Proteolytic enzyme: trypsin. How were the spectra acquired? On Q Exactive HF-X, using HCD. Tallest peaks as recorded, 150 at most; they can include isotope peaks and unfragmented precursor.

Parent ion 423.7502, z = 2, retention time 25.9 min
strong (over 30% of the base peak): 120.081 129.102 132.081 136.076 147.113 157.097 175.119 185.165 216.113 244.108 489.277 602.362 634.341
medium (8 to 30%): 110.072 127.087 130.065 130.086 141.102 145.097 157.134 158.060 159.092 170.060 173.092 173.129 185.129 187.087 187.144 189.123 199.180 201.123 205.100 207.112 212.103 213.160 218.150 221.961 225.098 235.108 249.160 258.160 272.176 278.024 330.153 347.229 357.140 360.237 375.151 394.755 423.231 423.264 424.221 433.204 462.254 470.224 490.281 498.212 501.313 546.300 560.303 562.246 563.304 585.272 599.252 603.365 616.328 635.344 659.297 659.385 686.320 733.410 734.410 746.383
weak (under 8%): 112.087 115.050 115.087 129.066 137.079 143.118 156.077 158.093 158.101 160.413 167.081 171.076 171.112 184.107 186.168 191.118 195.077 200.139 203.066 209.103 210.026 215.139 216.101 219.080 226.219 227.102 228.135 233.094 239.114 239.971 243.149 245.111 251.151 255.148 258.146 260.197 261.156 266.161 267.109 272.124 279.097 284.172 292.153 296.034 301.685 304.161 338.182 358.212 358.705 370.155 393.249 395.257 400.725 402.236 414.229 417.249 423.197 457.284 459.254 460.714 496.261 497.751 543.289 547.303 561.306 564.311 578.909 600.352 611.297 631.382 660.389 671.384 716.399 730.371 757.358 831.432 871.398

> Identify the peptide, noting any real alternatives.
1. IVATDSIK - 0.99

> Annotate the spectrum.
147.113 y1+ +K; 260.197 y2+ +I; 347.229 y3+ +S; 462.254 y4+ +D; 563.304 y5+ +T; 634.341 y6+ +A; 733.410 y7+ +V; 213.160 b2+ +IV; 129.102 y1-H2O+; 130.086 y1-NH3+; 616.328 y6-H2O+; 185.165 a2+; 375.151 internal ATDS; 186.168 a2+ isotope; 564.311 y5+ isotope; 635.344 y6+ isotope; 734.410 y7+ isotope

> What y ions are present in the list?
y1, y2, y3, y4, y5, y6 and y7.

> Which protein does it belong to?
Uricase (A0A0F7SNW7), residues 66 to 73; number of other genes with the same peptide: 1.

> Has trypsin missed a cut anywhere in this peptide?
No.